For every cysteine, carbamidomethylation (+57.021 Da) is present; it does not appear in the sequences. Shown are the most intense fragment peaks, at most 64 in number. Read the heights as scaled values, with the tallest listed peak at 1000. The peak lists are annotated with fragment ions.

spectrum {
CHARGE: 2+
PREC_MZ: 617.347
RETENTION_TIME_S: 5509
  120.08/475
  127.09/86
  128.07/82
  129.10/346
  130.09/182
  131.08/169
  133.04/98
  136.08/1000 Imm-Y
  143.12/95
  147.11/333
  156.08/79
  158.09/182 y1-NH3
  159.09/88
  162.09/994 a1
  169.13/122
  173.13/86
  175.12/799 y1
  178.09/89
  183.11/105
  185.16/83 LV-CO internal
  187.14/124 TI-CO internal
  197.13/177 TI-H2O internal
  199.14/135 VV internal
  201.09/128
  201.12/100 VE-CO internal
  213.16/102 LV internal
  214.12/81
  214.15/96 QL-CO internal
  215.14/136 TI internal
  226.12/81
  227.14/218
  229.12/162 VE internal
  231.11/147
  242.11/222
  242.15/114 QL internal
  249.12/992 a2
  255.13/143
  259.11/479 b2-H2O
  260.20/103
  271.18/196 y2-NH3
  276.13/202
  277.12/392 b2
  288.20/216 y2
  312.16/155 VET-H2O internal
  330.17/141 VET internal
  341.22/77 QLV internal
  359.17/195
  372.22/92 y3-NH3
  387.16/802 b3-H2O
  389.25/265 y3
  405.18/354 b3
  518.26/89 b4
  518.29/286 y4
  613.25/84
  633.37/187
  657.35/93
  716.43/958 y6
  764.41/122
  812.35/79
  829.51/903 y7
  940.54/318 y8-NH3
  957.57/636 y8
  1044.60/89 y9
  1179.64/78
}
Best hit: (+26.02)-YSQLVVETIR, fairly high
Mods: an acetaldehyde adduct on the N-terminus
Calculated mass: 1232.6765 Da
Explained intensity: 72%
Bonds covered: 8 of 9
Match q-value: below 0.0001
Source protein: Histone H1.10 (H1-10, Q92522)
Taxon: Homo sapiens
Order not shown by the fragments: none

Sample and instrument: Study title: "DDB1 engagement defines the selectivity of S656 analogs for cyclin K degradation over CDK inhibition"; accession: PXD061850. Sample source (organism): Homo sapiens. Recorded for this sample: strain: OCI-AML5; material: cells. Proteolytic enzyme: trypsin. Tandem mass spectra were obtained on Q Exactive HF by means of HCD fragmentation.